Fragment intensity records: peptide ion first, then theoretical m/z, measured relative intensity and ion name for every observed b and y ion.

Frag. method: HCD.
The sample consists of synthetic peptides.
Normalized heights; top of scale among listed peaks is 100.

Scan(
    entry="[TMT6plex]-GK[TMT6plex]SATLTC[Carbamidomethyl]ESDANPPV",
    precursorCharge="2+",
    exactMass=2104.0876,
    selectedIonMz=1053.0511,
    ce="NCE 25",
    ms2=[(1793.910, 16, "b(13)"), (1679.867, 3, "b(12)"), (1608.830, 2, "b(11)"), (1406.771, 1, "b(9)"), (1117.698, 2, "b(7)"), (1016.650, 2, "b(6)"), (994.512, 1, "b(15)++"), (945.985, 22, "b(14)++"), (897.459, 100, "b(13)++"), (840.437, 14, "b(12)++"), (804.919, 18, "b(11)++"), (747.405, 1, "b(10)++"), (703.889, 2, "b(9)++"), (426.235, 6, "y(4)"), (312.192, 88, "y(3)"), (215.139, 8, "y(2)")]
)

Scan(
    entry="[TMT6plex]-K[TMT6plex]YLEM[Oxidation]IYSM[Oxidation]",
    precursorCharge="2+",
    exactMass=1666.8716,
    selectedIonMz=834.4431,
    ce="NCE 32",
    ms2=[(1415.801, 4, "b(7)"), (1252.738, 9, "b(6)"), (1139.653, 12, "b(5)"), (992.618, 20, "b(4)"), (863.576, 8, "b(3)"), (751.920, 28, "b(8)++"), (750.491, 8, "b(2)"), (708.404, 56, "b(7)++"), (626.872, 76, "b(6)++"), (587.428, 11, "b(1)"), (570.330, 100, "b(5)++"), (529.233, 2, "y(4)"), (496.813, 45, "b(4)++"), (416.149, 13, "y(3)"), (253.085, 33, "y(2)"), (166.053, 20, "y(1)")]
)

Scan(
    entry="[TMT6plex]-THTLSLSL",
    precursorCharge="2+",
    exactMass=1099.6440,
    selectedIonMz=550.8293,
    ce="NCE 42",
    ms2=[(770.441, 8, "y(7)"), (769.441, 22, "b(5)"), (682.409, 25, "b(4)"), (569.324, 69, "b(3)"), (532.334, 4, "y(5)"), (468.277, 100, "b(2)"), (385.724, 11, "y(7)++"), (385.224, 37, "b(5)++"), (341.708, 17, "b(4)++"), (332.218, 2, "y(3)"), (331.218, 27, "b(1)"), (219.134, 45, "y(2)"), (132.102, 25, "y(1)"), (110.071, 14, "imm. H")]
)

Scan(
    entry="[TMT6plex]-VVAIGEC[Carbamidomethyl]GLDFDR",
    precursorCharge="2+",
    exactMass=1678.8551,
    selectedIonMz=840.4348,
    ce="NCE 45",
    ms2=[(1068.442, 1, "y(9)"), (882.377, 2, "y(7)"), (798.492, 4, "b(6)"), (722.347, 2, "y(6)"), (669.450, 9, "b(5)"), (612.428, 11, "b(4)"), (552.241, 3, "y(4)"), (499.344, 45, "b(3)"), (437.214, 40, "y(3)"), (428.307, 51, "b(2)"), (329.239, 78, "b(1)"), (290.146, 7, "y(2)"), (175.119, 100, "y(1)")]
)

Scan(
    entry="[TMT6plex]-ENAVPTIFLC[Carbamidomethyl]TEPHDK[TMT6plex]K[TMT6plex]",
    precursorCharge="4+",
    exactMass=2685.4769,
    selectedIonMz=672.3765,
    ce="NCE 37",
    ms2=[(1472.793, 2, "y(8)"), (1312.763, 2, "y(7)"), (1211.715, 1, "y(6)"), (1101.614, 4, "b(8)"), (1082.672, 16, "y(5)"), (985.620, 4, "y(4)"), (954.546, 13, "b(7)"), (923.518, 2, "y(11)++"), (866.976, 8, "y(10)++"), (848.561, 6, "y(3)"), (841.462, 26, "b(6)"), (793.442, 14, "y(9)++"), (736.900, 16, "y(8)++"), (733.534, 15, "y(2)"), (656.885, 12, "y(7)++"), (643.361, 100, "b(4)"), (606.361, 5, "y(6)++"), (544.293, 97, "b(3)"), (541.840, 65, "y(5)++"), (493.313, 12, "y(4)++"), (473.256, 35, "b(2)"), (424.784, 7, "y(3)++"), (376.276, 25, "y(1)"), (367.270, 21, "y(2)++"), (361.562, 3, "y(5)+++"), (359.213, 10, "b(1)"), (329.211, 2, "y(4)+++")]
)

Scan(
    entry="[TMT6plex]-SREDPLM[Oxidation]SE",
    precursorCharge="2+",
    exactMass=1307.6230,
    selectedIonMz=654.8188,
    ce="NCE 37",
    ms2=[(927.510, 4, "b(6)"), (717.373, 38, "b(4)"), (602.346, 2, "b(3)"), (592.265, 7, "y(5)"), (581.292, 2, "b(8)++"), (537.776, 6, "b(7)++"), (473.303, 2, "b(2)"), (464.258, 13, "b(6)++"), (407.716, 4, "b(5)++"), (382.128, 5, "y(3)"), (359.190, 100, "b(4)++"), (235.092, 9, "y(2)"), (148.060, 5, "y(1)")]
)

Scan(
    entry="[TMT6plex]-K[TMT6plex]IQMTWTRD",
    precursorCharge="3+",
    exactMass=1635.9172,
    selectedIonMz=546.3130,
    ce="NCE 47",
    ms2=[(1060.659, 2, "b(5)"), (1050.504, 7, "y(8)"), (959.611, 2, "b(4)"), (937.420, 5, "y(7)"), (828.571, 5, "b(3)"), (809.361, 7, "y(6)"), (700.512, 3, "b(2)"), (678.321, 9, "y(5)"), (587.428, 14, "b(1)"), (577.273, 9, "y(4)"), (530.833, 19, "b(5)++"), (480.309, 31, "b(4)++"), (414.789, 100, "b(3)++"), (391.194, 10, "y(3)"), (350.760, 33, "b(2)++"), (294.218, 41, "b(1)++"), (290.146, 13, "y(2)"), (289.140, 3, "y(4)++"), (134.045, 5, "y(1)")]
)

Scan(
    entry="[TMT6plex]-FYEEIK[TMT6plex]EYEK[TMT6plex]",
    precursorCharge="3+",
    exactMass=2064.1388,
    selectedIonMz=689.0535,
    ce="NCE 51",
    ms2=[(911.471, 7, "b(5)"), (798.387, 54, "b(4)"), (797.424, 11, "y(4)"), (669.345, 62, "b(3)"), (668.382, 16, "y(3)"), (540.302, 44, "b(2)"), (505.318, 16, "y(2)"), (377.239, 100, "b(1)"), (376.276, 41, "y(1)")]
)

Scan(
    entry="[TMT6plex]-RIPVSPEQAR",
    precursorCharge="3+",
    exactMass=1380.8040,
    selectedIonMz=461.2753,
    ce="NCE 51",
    ms2=[(883.463, 7, "y(8)"), (786.410, 4, "y(7)"), (782.509, 2, "b(5)"), (695.477, 3, "b(4)"), (687.342, 16, "y(6)"), (600.310, 29, "y(5)"), (596.408, 4, "b(3)"), (504.806, 5, "b(7)++"), (503.257, 27, "y(4)"), (499.355, 4, "b(2)"), (440.284, 4, "b(6)++"), (391.758, 30, "b(5)++"), (386.271, 46, "b(1)"), (374.215, 35, "y(3)"), (348.242, 11, "b(4)++"), (300.659, 3, "y(5)++"), (298.708, 18, "b(3)++"), (250.181, 8, "b(2)++"), (246.156, 17, "y(2)"), (193.639, 100, "b(1)++"), (175.119, 92, "y(1)")]
)